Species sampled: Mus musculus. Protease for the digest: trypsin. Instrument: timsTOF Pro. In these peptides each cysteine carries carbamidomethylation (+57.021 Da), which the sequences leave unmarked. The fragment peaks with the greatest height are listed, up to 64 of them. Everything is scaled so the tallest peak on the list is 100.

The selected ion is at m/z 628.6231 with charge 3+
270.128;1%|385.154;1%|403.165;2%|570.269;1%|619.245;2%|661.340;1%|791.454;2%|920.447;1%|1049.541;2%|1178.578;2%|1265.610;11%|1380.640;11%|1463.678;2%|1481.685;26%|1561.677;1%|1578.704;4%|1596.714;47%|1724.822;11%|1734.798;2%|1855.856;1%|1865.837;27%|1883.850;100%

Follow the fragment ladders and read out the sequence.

Precursor record: m/z 628.6231 | charge 3+ | neutral mass 1882.847 Da.

The y ladder begins at 19.018 (water plus a proton) and is read from the C-terminus:
y? 791.454: +772.436 = a stretch of undetermined residues
y? 1049.541: +258.087 = maybe E + E
y? 1178.578: +129.037 = E
y? 1265.610: +87.032 = S
y? 1380.640: +115.030 = D
y? 1481.685: +101.045 = T
y? 1596.714: +115.029 = D
y? 1724.822: +128.108 = K
From the last y ion up to MH+: 159.03 = M with the terminal +27.99

From the N-terminus, the b series, with one proton (1.007) as its origin:
b? 403.165: +402.158 = a stretch of undetermined residues
b? 619.245: +216.080 = a gap, perhaps D + T, or E + S

Result: [+27.9949]-MKDTDSE[258.087][772.436], incomplete where a mass is shown.

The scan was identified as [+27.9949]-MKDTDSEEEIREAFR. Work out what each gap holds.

EE accounts for the 258.087 gap (calc. 258.085).
IREAFR accounts for the 772.436 gap (calc. 772.434).
The peptide's calculated mass is 1882.837 Da.

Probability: 90%
Peak identities: 791.45: y6+, 1049.54: y8+, 1178.58: y9+, 1265.61: y10+, 1380.64: y11+, 1481.69: y12+, 1596.71: y13+, 1724.82: y14+, 403.17: b3+, 619.25: b5+, 661.34: y5-NH3+, 1463.68: y12-H2O+, 1578.70: y13-H2O+, 270.13: b2-H2O+, 385.15: b3-H2O+, 1883.85: precursor+